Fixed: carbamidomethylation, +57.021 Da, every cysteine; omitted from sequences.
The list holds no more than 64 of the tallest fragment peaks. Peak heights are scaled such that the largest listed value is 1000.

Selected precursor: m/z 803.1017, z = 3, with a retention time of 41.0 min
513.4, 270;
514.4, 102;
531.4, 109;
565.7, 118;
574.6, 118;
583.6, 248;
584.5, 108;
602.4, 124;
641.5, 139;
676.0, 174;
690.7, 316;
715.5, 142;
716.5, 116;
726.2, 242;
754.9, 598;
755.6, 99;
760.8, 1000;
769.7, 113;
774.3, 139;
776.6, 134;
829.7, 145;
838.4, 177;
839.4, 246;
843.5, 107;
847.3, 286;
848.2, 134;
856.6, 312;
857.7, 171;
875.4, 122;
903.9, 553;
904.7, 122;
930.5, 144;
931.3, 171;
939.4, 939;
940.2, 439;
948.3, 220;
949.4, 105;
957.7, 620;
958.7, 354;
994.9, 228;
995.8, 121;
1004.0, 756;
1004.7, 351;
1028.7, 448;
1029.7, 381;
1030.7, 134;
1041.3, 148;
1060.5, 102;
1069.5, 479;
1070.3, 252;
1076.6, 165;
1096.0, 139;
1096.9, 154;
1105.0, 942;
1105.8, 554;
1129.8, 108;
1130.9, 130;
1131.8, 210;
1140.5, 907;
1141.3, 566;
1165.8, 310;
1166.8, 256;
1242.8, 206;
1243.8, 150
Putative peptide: KAAMEALQSQALHATSQQPLRK - 99%
Modifications: none | Molecular formula: C102H175N33O32S | Calculated monoisotopic mass: 2406.2802 Da | Precursor error: +1.3 ppm | Precursor neutral mass: 2406.283 Da
Labelled peaks: 513.4 -> y4, 514.4 -> y4 isotope, 531.4 -> b5, 583.6 -> y10 2+, 602.4 -> b6, 641.5 -> y5, 690.7 -> b13 2+, 715.5 -> b7, 726.2 -> b14 2+, 760.8 -> y21 3+, 776.6 -> b15 2+, 843.5 -> b8, 847.3 -> y15 2+, 856.6 -> y7, 857.7 -> y7 isotope, 903.9 -> y16 2+, 930.5 -> b9, 939.4 -> y17 2+, 948.3 -> b18 2+, 957.7 -> y8, 958.7 -> y8 isotope, 1004.0 -> y18 2+, 1028.7 -> y9, 1069.5 -> y19 2+, 1105.0 -> y20 2+, 1140.5 -> y21 2+, 1165.8 -> y10, 1166.8 -> y10 isotope, 1242.8 -> b12, 1243.8 -> b12 isotope

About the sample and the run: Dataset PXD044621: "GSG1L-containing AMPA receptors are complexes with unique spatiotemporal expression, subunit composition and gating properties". Sample organism: Rattus norvegicus. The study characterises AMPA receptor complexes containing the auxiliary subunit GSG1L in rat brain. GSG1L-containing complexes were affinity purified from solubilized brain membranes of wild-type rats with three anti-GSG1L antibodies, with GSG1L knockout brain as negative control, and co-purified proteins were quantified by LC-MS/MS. Sample conditions: material: brain membranes; extract: affinity purified protein complexes, in-gel tryptic digest. Proteolytic enzyme: trypsin. Instrument used: LTQ Orbitrap Elite. Fragments were measured at unit resolution, so match them within 0.5 m/z.